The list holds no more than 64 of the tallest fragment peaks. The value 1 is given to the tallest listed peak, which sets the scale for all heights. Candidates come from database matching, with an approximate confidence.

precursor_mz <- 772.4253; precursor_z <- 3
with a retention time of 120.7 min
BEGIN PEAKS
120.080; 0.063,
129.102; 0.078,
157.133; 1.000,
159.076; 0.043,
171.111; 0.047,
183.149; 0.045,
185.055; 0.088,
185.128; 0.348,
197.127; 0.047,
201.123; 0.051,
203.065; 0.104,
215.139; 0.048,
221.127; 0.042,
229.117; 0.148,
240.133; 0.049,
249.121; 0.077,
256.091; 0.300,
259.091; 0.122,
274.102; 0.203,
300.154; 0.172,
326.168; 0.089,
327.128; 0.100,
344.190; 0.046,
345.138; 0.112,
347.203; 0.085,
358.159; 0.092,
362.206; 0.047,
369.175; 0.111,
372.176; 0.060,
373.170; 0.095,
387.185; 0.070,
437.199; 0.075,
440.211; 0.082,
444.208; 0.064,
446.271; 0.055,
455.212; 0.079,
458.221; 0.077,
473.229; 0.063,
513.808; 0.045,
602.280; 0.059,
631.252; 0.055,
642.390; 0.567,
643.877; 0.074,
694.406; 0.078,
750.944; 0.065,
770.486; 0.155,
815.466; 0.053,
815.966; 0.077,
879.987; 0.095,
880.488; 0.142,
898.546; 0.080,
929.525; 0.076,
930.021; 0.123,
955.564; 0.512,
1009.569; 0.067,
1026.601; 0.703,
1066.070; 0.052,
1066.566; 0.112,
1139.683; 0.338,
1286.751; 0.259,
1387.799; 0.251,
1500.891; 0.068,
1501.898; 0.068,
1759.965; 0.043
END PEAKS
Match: AIDSAVEELTFIAGQKPVVTRA
Confidence: 0.99
Mods: none | Monoisotopic mass: 2314.2533 Da | Mass error: +0.3 ppm | Intensity explained: 89% | Bond coverage: 17 of 21 | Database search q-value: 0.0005 | Organism: Bacillus subtilis | Cleavage: one end was not made by the enzyme | Order not fixed by the main ion series: A1-I2, P17-V18, T20-A22
Peaks accounted for: Imm-F (120.08); a2 (157.13); internal SA (159.08); internal AV (171.11); internal DS-18 (185.06); b2 (185.13); internal PV (197.13); internal VT (201.12); internal DS (203.07); internal LT (215.14); internal TF-28 (221.13); internal ID (229.12); internal TF (249.12); internal DSA-18 (256.09); internal EE (259.09); internal DSA (274.10); b3 (300.15); y3 (347.20); internal VEE (358.16); internal LTF (362.21); b4-18 (369.18); internal EEL (372.18); internal DSAV (373.17); b4 (387.19); b5-18 (440.21); y4 (446.27); b5 (458.22); y10^2 (513.81); y6 (642.39); y12^2 (643.88); y13^2 (694.41); y14^2 (750.94); y7 (770.49); y15^2 (815.47); y15^2 isotope (815.97); y16^2 (879.99); y16^2 isotope (880.49); y8 (898.55); y17^2 (929.53); y17^2 isotope (930.02); y9 (955.56); y10-17 (1009.57); y10 (1026.60); y20^2 (1066.07); y20^2 isotope (1066.57); y11 (1139.68); y12 (1286.75); y13 (1387.80); y14 (1500.89); y14 isotope (1501.90)

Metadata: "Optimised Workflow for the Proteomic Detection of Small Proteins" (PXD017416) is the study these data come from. Sample organism: Bacillus subtilis subsp. subtilis str. 168. The peptides result from digestion with trypsin. Fragmented using HCD.